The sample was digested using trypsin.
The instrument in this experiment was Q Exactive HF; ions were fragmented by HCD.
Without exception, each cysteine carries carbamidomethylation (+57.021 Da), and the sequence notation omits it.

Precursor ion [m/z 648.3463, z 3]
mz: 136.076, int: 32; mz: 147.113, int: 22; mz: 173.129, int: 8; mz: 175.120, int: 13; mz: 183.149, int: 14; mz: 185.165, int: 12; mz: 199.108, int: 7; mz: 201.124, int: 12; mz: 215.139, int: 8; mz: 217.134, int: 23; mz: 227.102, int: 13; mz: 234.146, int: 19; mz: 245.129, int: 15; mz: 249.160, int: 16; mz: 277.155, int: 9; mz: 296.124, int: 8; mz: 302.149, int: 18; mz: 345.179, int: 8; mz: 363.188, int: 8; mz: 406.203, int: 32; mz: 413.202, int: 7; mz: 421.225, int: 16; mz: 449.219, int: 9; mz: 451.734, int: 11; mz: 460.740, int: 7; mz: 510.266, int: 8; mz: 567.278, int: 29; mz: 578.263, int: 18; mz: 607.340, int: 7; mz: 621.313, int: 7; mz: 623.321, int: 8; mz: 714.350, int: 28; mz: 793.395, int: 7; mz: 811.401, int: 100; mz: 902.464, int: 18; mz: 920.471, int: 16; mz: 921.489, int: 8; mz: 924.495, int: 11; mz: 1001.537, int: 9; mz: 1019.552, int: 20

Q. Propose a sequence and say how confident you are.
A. LYKTTPDTVIPFGFESK, very high, 99%

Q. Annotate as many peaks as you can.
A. Imm-Y (136.08), y1 (147.11), int TV-CO (173.13), int TP (199.11), int TV (201.12), int PF-CO (217.13), y2 (234.15), int PF (245.13), a2 (249.16), b2 (277.16), int PFG (302.15), y3-H2O (345.18), y3 (363.19), y7^2 (406.20), int PDTV (413.20), int PFGF (449.22), b8-H2O^2 (451.73), b8^2 (460.74), y5 (567.28), int PFGFE (578.26), b5 (607.34), y6 (714.35), y7-H2O (793.40), y7 (811.40), b8-H2O (902.46), b8 (920.47), y8 (924.50), b9-H2O (1001.54), b9 (1019.55)

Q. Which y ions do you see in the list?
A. y1, y2, y3, y5, y6, y7 and y8.

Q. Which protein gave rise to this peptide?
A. Small ribosomal subunit protein eS24 (rps-24, Q1XFY9, Caenorhabditis elegans), residues 47 to 63.

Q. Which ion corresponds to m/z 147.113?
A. You are looking at y1 at m/z 147.113, which corresponds to the last residue (K), charge 1+.